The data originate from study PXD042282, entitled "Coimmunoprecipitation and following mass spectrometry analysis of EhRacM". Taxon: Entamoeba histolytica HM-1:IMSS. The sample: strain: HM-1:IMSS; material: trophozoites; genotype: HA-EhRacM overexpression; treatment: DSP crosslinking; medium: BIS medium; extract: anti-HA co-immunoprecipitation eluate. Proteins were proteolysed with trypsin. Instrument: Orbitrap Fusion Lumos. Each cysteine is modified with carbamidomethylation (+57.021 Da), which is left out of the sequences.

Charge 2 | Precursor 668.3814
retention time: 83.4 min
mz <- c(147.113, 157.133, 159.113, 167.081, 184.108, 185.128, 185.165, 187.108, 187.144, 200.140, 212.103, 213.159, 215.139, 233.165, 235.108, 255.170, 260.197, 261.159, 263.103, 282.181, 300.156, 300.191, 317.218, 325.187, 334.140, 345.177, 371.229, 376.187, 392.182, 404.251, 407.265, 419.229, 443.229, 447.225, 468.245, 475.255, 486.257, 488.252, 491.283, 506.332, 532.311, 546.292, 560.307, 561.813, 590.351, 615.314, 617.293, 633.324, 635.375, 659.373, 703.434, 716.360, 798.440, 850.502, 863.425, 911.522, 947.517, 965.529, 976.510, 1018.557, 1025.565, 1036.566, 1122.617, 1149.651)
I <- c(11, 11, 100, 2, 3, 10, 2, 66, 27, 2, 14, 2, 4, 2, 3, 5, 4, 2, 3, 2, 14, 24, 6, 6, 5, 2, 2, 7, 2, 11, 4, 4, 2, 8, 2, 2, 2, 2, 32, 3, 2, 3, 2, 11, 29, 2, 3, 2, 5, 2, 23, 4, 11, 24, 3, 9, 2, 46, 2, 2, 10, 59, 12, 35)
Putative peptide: SVLADFLVSSGLK [99%]
Molecular formula: C61H102N14O19 | Precursor mass error: +2.8 ppm | Bonds covered: 11 of 12 | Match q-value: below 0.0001 | Precursor neutral mass: 1334.748 Da | Order taken from the database: S1-V2
Matched peaks:
y_1: 147.113
internal LA-CO: 157.133
a_2: 159.113
internal LA: 185.128
internal VL-CO: 185.165
b_2: 187.108
internal VL: 213.159
internal FL-CO: 233.165
internal DF-CO: 235.108
y_2: 260.197
internal FL: 261.159
internal DF: 263.103
b_3-H2O: 282.181
internal LAD: 300.156
b_3: 300.191
y_3: 317.218
internal ADF: 334.140
internal SSGL: 345.177
b_4: 371.229
internal DFL: 376.187
y_4: 404.251
internal LADF: 447.225
b_5-H2O: 468.245
internal DFLV: 475.255
b_5: 486.257
y_5: 491.283
y_6: 590.351
b_6-H2O: 615.314
b_6: 633.324
prec-H2O++: 659.373
y_7: 703.434
y_8: 850.502
y_9-H2O: 947.517
y_9: 965.529
y_10-H2O: 1018.557
y_10: 1036.566
y_11: 1149.651
Likely co-fragmented peptide: TLPNLYEVFIK (2+, m/z 668.88): b_2 215.139, y_3 407.265, y_4 506.332, y_5 635.375, y_6 798.440, y_7 911.522, y_8 1025.565, y_9 1122.617